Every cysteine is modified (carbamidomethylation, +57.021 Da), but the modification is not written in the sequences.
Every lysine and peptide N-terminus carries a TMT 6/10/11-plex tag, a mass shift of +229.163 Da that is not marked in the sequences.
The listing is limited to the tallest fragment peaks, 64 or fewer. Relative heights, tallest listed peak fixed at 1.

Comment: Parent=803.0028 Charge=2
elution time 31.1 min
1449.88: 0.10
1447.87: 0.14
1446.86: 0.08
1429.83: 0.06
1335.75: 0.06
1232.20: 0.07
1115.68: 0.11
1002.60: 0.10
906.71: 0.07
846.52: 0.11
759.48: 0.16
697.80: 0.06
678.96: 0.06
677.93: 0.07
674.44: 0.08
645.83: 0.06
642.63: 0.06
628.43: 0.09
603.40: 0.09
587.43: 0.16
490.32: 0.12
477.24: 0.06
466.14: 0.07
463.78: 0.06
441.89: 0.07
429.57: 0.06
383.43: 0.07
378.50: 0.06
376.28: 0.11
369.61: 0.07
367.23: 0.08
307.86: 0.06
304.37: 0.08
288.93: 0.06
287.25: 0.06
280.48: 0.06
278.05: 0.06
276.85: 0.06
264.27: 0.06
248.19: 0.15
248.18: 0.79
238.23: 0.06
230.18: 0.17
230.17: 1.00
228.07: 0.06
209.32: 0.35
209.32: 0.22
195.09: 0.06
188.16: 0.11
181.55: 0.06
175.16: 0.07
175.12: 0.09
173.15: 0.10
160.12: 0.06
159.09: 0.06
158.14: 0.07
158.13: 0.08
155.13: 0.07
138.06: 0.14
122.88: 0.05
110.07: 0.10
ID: KGDTAALGGK
Probability: 90%
Monoisotopic mass: 1603.9866 Da
Explained intensity: 29%
Cleavages seen: 6 of 9
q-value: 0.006
Source protein: Protein canopy homolog 3 (CNPY3, Q9BT09)
Position in protein: 215-224
Observed mass: 1603.991 Da
Stretches of unproven order: G2-D3, T4-A5
Explained peaks:
- 230.17: whole tag
- 376.28: y1
- 490.32: y3
- 587.43: b1
- 603.40: y4
- 674.44: y5
- 759.48: b3
- 846.52: y7
- 1002.60: b6
- 1115.68: b7

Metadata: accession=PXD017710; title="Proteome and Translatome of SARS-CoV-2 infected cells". The biological material was derived from Homo sapiens. Experimental condition: run type: fraction series; material: cells; fraction: 6. Digested with trypsin. Setup: Q Exactive HF, HCD.